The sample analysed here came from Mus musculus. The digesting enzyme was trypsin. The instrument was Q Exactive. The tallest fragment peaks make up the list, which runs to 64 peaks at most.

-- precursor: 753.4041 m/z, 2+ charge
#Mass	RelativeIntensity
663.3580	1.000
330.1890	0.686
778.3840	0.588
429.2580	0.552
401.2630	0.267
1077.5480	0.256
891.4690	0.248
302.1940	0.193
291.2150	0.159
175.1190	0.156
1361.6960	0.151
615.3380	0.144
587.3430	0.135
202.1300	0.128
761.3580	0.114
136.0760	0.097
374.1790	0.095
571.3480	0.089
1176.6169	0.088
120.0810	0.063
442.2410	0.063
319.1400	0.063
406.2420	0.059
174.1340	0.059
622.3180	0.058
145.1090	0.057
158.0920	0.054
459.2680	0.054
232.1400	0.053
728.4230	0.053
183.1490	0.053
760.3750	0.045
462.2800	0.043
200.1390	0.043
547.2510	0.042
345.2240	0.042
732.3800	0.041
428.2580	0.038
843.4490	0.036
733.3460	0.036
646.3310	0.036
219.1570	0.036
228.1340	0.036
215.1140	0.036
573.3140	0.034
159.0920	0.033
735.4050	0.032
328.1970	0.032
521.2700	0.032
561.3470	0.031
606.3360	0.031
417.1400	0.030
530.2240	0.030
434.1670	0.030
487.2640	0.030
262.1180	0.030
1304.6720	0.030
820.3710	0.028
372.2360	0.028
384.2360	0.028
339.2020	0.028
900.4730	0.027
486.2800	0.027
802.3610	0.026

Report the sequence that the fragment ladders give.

From precursor m/z 753.4041 and charge 2+, the neutral mass comes to 1504.794 Da.

y-ion series, C-terminus onward, starting at 19.018 (water plus a proton):
y1 175.1190: +156.1012 = R
y2 232.1400: +57.0210 = G
y3 345.2240: +113.0840 = L/I
y4 459.2680: +114.0440 = N
y5 606.3360: +147.0680 = F
y6 663.3580: +57.0220 = G
y7 778.3840: +115.0260 = perhaps D
y8 891.4690: +113.0850 = L/I
y9 1077.5480: +186.0790 = W
y10 1176.6169: +99.0689 = V
y11 1304.6720: +128.0551 = Q
The whole peptide (MH+) lies 201.13 above the last y ion, matching G with the terminal +144.10

b series, read from the N-terminus, beginning at a proton (1.007):
b1 202.1300: +201.1227 = G with the terminal +144.10
b2 330.1890: +128.0590 = Q
b3 429.2580: +99.0690 = V
b4 615.3380: +186.0800 = W
b5 728.4230: +113.0850 = L/I
b6 843.4490: +115.0260 = perhaps D
b7 900.4730: +57.0240 = G

Result: (itraq4)-GQVWL{115.0260}GFNLGR, incomplete where a mass is shown. L stands for leucine or isoleucine, which have the same mass.

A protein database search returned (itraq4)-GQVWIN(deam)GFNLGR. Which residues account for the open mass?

115.0260: N(deam), 115.027 by calculation
Total: 1504.791 Da calculated, 1504.794 Da from the precursor.

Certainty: near certain
Peak assignments:
  120.0810 imm F
  145.1090 intact tag
  158.0920 y_1-NH3
  159.0920 imm W
  174.1340 a_1
  175.1190 y_1
  200.1390 int QV-CO
  202.1300 b_1
  215.1140 y_2-NH3
  228.1340 int QV
  232.1400 y_2
  262.1180 int FN
  302.1940 a_2
  319.1400 int GFN
  328.1970 y_3-NH3
  330.1890 b_2
  345.2240 y_3
  401.2630 a_3
  429.2580 b_3
  434.1670 int N(deam)GFN
  442.2410 y_4-NH3
  459.2680 y_4
  587.3430 a_4
  606.3360 y_5
  615.3380 b_4
  646.3310 y_6-NH3
  663.3580 y_6
  728.4230 b_5
  761.3580 y_7-NH3
  778.3840 y_7
  843.4490 b_6
  891.4690 y_8
  900.4730 b_7
  1077.5480 y_9
  1176.6169 y_10
  1304.6720 y_11